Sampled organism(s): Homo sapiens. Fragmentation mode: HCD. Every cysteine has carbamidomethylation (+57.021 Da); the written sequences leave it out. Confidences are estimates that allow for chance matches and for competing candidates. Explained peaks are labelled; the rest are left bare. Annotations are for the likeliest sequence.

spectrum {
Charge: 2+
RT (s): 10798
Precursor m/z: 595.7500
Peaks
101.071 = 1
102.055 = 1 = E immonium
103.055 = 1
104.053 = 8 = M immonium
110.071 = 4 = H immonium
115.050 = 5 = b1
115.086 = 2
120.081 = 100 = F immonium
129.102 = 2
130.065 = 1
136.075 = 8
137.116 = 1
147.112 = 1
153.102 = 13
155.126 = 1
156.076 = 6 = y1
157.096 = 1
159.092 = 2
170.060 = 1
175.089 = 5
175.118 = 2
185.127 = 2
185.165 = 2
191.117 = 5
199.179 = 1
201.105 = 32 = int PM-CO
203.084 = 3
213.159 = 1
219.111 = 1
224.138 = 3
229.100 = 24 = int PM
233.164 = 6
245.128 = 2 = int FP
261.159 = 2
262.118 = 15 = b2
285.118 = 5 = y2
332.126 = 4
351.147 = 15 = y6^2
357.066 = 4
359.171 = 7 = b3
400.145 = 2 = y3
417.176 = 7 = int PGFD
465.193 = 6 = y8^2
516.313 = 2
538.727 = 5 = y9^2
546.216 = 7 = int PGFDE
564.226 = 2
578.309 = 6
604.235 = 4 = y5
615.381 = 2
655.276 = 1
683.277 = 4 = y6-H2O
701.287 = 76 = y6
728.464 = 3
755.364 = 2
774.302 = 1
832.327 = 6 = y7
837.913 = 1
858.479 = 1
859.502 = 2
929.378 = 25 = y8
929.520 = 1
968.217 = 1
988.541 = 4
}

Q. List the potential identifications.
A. (carb)-AFPMPGFDEH, probability 99%

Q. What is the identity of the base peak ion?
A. m/z 120.081 is F immonium: the immonium ion of phenylalanine.

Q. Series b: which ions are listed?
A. b1, b2 and b3.

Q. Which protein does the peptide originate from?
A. Serine hydroxymethyltransferase, mitochondrial (SHMT2, P34897), residues 495 to 504.